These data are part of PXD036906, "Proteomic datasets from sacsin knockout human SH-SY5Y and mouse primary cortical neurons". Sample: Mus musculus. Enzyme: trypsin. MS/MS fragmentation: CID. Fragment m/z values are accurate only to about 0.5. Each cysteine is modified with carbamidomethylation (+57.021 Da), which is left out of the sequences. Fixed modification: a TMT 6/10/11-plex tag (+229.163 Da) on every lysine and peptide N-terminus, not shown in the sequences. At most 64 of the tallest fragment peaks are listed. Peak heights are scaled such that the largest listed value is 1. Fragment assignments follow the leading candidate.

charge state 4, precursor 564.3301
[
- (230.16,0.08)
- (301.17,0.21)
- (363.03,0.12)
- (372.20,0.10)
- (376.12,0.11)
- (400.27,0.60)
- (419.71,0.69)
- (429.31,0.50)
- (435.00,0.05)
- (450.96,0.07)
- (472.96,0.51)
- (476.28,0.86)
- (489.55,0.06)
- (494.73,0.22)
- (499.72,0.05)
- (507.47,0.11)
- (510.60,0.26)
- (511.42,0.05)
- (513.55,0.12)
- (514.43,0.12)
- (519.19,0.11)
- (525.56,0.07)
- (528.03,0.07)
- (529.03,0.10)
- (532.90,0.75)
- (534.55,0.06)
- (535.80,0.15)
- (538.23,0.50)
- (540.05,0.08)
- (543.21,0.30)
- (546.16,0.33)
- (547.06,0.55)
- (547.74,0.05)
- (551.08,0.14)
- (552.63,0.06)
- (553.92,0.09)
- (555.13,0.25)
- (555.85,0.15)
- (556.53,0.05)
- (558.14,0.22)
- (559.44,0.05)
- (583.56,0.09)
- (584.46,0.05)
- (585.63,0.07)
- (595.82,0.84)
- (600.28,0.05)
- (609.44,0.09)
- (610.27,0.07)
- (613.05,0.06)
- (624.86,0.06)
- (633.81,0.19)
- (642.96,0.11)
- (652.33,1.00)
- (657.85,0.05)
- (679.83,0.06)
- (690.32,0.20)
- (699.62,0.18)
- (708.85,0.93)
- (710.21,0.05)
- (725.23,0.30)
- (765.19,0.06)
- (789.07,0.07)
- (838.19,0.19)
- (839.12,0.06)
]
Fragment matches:
ion	m/z
y1 +K	376.12
y6^2+	494.73
y7^2+ +S	538.23
y8^2+ +D	595.82
y9^2+ +I	652.33
y10^2+ +I	708.85
y10^3+	472.96
y11^3+ +I	510.60
b5	555.13
b7 +GL	725.23
b8 +I	838.19
b9^2+ +I	476.28
b10^2+ +I	532.90
b12^2+ +DS	633.81
b13-H2O^2+	690.32
y5^2+ or y9-H2O^3+	429.31
b13^2+ or y10-H2O^2+	699.62
b8 isotope	839.12
First choice: GGPGGGLIIIDSMPDIRK
Reliability: very strong, 99%
Also possible: n/a
Calculated monoisotopic mass: 2253.2921 Da; Precursor mass error: -0.3 ppm; Intensity explained: 57%; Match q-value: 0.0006; Source protein: Protein unc-13 homolog A (Unc13a, Q4KUS2); Position in protein: 488-505; Precursor neutral mass: 2253.291 Da